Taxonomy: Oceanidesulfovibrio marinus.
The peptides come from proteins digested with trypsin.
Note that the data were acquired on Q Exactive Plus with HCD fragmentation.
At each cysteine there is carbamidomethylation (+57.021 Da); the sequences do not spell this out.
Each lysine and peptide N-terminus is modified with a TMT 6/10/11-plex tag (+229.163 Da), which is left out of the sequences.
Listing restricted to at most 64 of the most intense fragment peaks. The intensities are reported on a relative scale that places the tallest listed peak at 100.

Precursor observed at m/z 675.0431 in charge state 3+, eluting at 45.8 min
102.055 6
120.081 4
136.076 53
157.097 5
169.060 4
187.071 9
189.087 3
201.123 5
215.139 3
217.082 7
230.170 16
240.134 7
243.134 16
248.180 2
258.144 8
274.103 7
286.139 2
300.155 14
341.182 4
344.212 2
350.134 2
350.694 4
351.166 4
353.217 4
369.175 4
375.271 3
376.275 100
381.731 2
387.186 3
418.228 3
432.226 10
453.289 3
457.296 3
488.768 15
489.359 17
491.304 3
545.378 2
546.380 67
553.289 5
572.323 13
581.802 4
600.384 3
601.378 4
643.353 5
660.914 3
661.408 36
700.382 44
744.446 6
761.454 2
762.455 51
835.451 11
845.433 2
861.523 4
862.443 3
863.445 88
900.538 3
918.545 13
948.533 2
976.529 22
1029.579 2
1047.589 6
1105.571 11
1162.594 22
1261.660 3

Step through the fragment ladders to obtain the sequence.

With m/z 675.0431 and charge 3+, the precursor has a neutral mass of 2022.107 Da.

The y series goes from the C-terminus, and its starting value is water plus a proton (19.018):
y1 376.275: +357.257 = K(+229.16)
y2 489.359: +113.084 = L/I
y3 546.380: +57.021 = G
y4 661.408: +115.028 = D
y5 762.455: +101.047 = T
y6 861.523: +99.068 = V
y7 918.545: +57.022 = G
y8 1047.589: +129.044 = E
Whole peptide (MH+) minus the last y ion: 975.53 = a gap, left open

The b-ion series, read from the N-terminus, with a start of 1.007 (one proton):
b1 344.212: +343.205 = N with the terminal +229.16
b2 457.296: +113.084 = L/I
b3 572.323: +115.027 = D
b ion 700.382: +128.059 = perhaps Q, or A + G (order unknown)
b ion 863.445: +163.063 = Y
b ion 976.529: +113.084 = L/I
b ion 1105.571: +129.042 = E
b ion 1162.594: +57.023 = G
b ion 1261.660: +99.066 = V

Result: NLD<gap 128.059>YLEGVTDGLK, incomplete where a mass is shown. Mass does not tell L from I, so L stands for either.

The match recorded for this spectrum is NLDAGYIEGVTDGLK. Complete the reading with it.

The gap of 128.059 is AG, calculated 128.059.
Whole peptide: calculated 2022.104 Da, measured 2022.107.

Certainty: 99%
Peak labels: 376.275 -> y(1), 489.359 -> y(2), 546.380 -> y(3), 661.408 -> y(4), 762.455 -> y(5), 381.731 -> y(5)²⁺, 861.523 -> y(6), 918.545 -> y(7), 1047.589 -> y(8), 344.212 -> b(1), 457.296 -> b(2), 572.323 -> b(3), 700.382 -> b(5), 863.445 -> b(6), 976.529 -> b(7), 1105.571 -> b(8), 1162.594 -> b(9), 1261.660 -> b(10), 744.446 -> y(5)-H2O, 900.538 -> y(7)-H2O, 1029.579 -> y(8)-H2O, 845.433 -> b(6)-H2O, 835.451 -> a(6), 948.533 -> a(7), 157.097 -> GV internal, 187.071 -> DA internal, 189.087 -> TD-CO internal, 201.123 -> VT internal, 215.139 -> IE-CO internal, 217.082 -> TD internal, 240.134 -> GVT-H2O internal, 243.134 -> IE internal, 258.144 -> GVT internal, 274.103 -> TDG internal, 286.139 -> EGV internal, 300.155 -> LDA internal, 387.186 -> EGVT internal, 102.055 -> imm(E), 136.076 -> imm(Y), 230.170 -> tag ion